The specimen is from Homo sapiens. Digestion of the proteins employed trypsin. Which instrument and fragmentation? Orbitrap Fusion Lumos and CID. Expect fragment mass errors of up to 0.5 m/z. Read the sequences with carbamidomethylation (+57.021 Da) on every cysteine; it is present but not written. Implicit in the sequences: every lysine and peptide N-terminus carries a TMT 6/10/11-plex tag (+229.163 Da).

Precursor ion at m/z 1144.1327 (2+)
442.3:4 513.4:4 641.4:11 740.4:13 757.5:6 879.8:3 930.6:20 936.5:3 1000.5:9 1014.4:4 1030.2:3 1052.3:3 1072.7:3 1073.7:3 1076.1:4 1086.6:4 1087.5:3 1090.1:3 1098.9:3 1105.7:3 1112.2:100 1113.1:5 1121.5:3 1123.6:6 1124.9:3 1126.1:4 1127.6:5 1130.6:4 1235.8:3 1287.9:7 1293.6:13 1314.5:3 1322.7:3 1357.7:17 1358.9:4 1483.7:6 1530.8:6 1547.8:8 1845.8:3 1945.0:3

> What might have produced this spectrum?
1. IVAQVW(+3.99)PFLGQYM(+15.99)EK 90%

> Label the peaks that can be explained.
{"1000.5": "y6+", "1357.7": "y9+", "1547.8": "y10+", "1845.8": "y13+", "1945.0": "y14+", "442.3": "b2+", "513.4": "b3+", "641.4": "b4+", "740.4": "b5+", "930.6": "b6+", "1287.9": "b9+", "1530.8": "y10-NH3+", "1358.9": "y9+ 13C"}

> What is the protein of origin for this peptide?
Extended synaptotagmin-1 (ESYT1, Q9BSJ8), residues 145 to 159.

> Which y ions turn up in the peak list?
y6, y9, y10, y13 and y14.

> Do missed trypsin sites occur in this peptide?
Missed sites: 0.